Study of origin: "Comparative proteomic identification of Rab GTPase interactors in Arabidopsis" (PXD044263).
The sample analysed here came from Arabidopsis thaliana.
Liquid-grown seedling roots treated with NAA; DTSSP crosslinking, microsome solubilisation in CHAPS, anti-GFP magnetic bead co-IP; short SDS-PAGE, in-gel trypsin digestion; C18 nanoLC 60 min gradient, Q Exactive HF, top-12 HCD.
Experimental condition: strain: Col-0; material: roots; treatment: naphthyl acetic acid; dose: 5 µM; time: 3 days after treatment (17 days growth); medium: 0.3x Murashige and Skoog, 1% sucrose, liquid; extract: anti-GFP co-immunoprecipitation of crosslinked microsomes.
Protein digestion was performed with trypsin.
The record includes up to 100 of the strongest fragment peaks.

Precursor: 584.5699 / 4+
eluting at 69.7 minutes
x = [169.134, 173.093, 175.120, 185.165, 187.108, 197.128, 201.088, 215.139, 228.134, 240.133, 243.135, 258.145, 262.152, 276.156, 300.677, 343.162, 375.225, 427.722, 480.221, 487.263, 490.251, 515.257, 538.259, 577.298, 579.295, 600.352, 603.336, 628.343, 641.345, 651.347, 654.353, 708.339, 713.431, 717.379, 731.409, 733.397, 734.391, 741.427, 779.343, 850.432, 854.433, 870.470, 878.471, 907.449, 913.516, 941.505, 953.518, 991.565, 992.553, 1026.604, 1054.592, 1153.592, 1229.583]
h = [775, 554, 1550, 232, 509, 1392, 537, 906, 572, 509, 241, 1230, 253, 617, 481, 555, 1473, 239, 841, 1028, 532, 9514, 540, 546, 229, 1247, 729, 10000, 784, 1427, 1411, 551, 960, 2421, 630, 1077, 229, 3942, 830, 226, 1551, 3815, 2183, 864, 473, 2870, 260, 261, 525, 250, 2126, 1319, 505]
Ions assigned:
* 276.16 = y2
* 375.23 = y3
* 490.25 = y4
* 603.34 = y5
* 717.38 = y6
* 854.43 = y7
* 427.72 = y7++
* 1153.59 = y10
* 577.30 = y10++
* 641.35 = y11++
* 515.26 = b4
* 628.34 = b5
* 741.43 = b6
* 870.47 = b7
* 941.51 = b8
* 1054.59 = b9
* 654.35 = b17+++
* 258.15 = y2-H2O
* 487.26 = a4
* 600.35 = a5
* 713.43 = a6
* 913.52 = a8
* 173.09 = int. EA-CO
* 201.09 = int. EA
* 215.14 = int. EL-CO
* 228.13 = int. NL
* 243.14 = int. EL
* 343.16 = int. NLD
* 480.22 = int. EVHN
Putative IDs:
- TRQELIEALKAEVHNLDVEK: 0.99
Formula: C101H171N29O34
Explained intensity: 77%
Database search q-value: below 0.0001
Stretches of unproven order: T1-E4, A11-V13, E19-K20